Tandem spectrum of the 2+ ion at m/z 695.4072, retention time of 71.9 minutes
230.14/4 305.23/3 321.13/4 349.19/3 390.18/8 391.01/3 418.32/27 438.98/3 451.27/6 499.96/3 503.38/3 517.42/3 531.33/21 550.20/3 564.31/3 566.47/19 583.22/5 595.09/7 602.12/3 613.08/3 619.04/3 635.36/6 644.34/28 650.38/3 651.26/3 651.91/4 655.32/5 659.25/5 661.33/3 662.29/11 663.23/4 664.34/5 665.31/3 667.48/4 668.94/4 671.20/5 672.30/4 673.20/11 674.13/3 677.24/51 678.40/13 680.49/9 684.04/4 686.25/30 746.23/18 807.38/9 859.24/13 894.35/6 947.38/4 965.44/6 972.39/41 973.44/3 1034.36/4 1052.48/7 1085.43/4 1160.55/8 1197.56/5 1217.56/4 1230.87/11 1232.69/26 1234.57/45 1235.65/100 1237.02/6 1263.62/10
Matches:
1. (+304.21)-LLIYSASYR (99%)
Elemental formula: C59[13C]7H105N13[15N]2O17
Calculated mass: 1388.7988 Da
Explained intensity: 34%
Bond coverage: 7 of 8
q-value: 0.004
Residues the ladder does not order: Y8-R9
Labelled peaks: 583.22 [y5+]; 746.23 [y6+]; 859.24 [y7+]; 972.39 [y8+]; 418.32 [b1+]; 531.33 [b2+]; 644.34 [b3+]; 807.38 [b4+]; 894.35 [b5+]; 965.44 [b6+]; 1052.48 [b7+]; 947.38 [b6-H2O+]; 1197.56 [b8-H2O+]; 390.18 [a1+]; 503.38 [a2+]; 686.25 [parent-H2O++]; 973.44 [y8+ isotope]

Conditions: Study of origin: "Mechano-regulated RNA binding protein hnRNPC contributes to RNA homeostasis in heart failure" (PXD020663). organism=Homo sapiens. The peptides result from digestion with trypsin. MS2 spectra: CID, acquired on Orbitrap Fusion Lumos. MS2 resolution: low (0.5 m/z tolerance).